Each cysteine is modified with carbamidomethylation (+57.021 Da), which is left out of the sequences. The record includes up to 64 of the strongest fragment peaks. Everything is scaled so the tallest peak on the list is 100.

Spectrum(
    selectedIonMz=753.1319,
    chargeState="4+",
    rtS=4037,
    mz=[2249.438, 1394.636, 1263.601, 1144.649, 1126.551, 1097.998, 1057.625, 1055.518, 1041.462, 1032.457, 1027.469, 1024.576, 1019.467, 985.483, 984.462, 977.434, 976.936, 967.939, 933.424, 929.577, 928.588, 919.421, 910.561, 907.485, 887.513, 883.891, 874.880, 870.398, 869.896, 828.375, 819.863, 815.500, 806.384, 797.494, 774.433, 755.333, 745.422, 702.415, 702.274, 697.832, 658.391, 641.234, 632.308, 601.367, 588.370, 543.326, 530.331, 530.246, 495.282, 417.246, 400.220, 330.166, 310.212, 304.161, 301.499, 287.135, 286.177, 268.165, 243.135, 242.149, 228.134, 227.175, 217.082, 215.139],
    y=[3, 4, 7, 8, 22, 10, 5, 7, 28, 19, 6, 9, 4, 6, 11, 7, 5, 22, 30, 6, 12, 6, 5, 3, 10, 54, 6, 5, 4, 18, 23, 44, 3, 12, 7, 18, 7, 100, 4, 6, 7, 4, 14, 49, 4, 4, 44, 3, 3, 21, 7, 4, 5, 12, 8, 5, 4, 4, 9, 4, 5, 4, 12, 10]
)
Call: GAVQLERDDAAHMDEQVSELLTAILER
Confidence: almost certain, 99%
Modified residues: none; Molecular formula: C126H209N37O46S; Monoisotopic mass: 3008.4873 Da; Error: +3.7 ppm; Bonds covered: 18 of 26; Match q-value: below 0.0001; Observed mass: 3008.498 Da; Order not fixed by the main ion series: G1-V3, Q4-D9, E26-R27
Explained peaks:
215.139: LT internal
217.082: SE internal
227.175: LL internal
228.134: b3
242.149: QL internal
243.135: LE internal
268.165: LTA-H2O internal
286.177: LTA internal
287.135: y2-NH3
304.161: y2
330.166: SEL internal
400.220: y3-NH3
417.246: y3
530.331: y4
601.367: y5
632.308: b12 2+
697.832: b13 2+
702.415: y6
755.333: b14 2+
797.494: y7-H2O
815.500: y7
819.863: b15 2+
874.880: b16-H2O 2+
883.891: b16 2+
910.561: y8-H2O
928.588: y8
933.424: b17 2+
967.939: b18-H2O 2+
976.936: b18 2+
977.434: b18 2+ iso1
984.462: b9
1032.457: b19-H2O 2+
1041.462: b19 2+
1055.518: b10
1057.625: y9
1097.998: b20 2+
1126.551: b11
1144.649: y10
1263.601: b12
1394.636: b13

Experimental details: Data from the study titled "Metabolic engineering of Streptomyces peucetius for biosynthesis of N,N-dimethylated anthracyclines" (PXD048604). Taxonomy: Streptomyces peucetius subsp. caesius. enzyme=trypsin. Spectra were acquired by HCD fragmentation; the instrument was Q Exactive HF.